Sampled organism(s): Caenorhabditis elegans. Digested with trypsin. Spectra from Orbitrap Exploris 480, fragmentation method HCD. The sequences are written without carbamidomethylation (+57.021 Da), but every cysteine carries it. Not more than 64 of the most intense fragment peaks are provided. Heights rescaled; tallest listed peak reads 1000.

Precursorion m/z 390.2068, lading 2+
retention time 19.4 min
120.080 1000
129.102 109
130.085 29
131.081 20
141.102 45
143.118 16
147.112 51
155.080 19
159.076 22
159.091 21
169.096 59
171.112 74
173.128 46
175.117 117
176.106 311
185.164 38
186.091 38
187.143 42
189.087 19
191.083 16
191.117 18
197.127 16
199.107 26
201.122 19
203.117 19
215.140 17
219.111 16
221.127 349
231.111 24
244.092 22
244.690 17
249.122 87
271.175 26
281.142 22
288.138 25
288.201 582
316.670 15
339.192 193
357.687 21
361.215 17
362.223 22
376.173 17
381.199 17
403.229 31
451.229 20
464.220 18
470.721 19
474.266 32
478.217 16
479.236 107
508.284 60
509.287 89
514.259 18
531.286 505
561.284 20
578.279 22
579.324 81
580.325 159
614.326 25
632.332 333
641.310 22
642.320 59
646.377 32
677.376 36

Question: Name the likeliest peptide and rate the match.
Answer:
  FTGADIR (99%)

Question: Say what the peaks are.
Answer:
  120.080 imm(F)
  131.081 int(TG-CO)
  159.076 int(TG)
  175.117 y1
  221.127 a2
  231.111 b2-H2O
  244.092 int(GAD)
  249.122 b2
  271.175 y2-NH3
  288.201 y2
  316.670 y6++
  381.199 p-H2O++
  403.229 y3
  474.266 y4
  514.259 y5-NH3
  531.286 y5
  614.326 y6-H2O
  632.332 y6

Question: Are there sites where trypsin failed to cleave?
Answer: Zero missed sites.